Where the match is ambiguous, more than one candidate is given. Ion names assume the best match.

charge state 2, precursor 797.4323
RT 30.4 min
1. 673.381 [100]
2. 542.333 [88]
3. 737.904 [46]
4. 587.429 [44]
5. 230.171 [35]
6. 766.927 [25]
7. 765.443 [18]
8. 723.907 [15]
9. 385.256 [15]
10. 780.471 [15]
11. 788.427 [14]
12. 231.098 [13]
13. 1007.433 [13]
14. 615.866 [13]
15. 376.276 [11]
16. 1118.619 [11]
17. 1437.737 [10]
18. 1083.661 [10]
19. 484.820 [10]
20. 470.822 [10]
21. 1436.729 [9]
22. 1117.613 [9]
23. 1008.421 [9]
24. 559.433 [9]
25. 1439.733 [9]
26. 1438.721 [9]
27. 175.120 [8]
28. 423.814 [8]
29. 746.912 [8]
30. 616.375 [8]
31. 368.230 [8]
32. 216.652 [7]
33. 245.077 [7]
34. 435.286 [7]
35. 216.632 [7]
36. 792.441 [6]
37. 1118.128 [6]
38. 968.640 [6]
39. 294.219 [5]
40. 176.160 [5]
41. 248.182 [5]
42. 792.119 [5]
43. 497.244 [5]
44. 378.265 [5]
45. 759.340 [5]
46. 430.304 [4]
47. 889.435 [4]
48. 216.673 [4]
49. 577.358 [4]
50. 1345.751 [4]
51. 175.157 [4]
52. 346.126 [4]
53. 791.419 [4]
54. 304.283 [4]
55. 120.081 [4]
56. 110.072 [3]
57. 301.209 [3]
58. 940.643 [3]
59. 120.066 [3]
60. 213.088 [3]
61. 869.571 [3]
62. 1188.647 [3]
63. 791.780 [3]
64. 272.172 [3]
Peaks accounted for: [(120.066, "y1 +T"), (1007.433, "y10"), (587.429, "b1 +(tmt)-K(tmt)"), (869.571, "b5"), (435.286, "b5^2"), (968.640, "b6 +V"), (484.820, "b6^2"), (1083.661, "b7 +D"), (542.333, "b7^2"), (615.866, "b8^2 +F"), (1345.751, "b9 +D"), (673.381, "b9^2"), (737.904, "b10^2 +E"), (231.098, "y2-H2O"), (346.126, "y3-H2O"), (559.433, "a1"), (940.643, "a6"), (788.427, "precursor-H2O^2"), (245.077, "internal-DE"), (120.081, "imm F"), (230.171, "whole tag")]
Likeliest peptide: (tmt)-K(tmt)PAGGVDFDET (0.99)
Monoisotopic mass: 1592.8452 Da
Precursor error: +3.1 ppm
Bonds covered: 7 of 10
Observed mass: 1592.850 Da
Order not fixed by the main ion series: P2-G5

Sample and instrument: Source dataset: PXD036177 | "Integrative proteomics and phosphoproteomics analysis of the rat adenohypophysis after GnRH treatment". Organism of origin: Rattus norvegicus. Experimental condition: material: adenohypophysis; multiplexed conditions: negative control and GnRH (gonadorelin) treated. The digest was prepared with trypsin. Tandem mass spectra were obtained on Q Exactive HF by means of HCD fragmentation.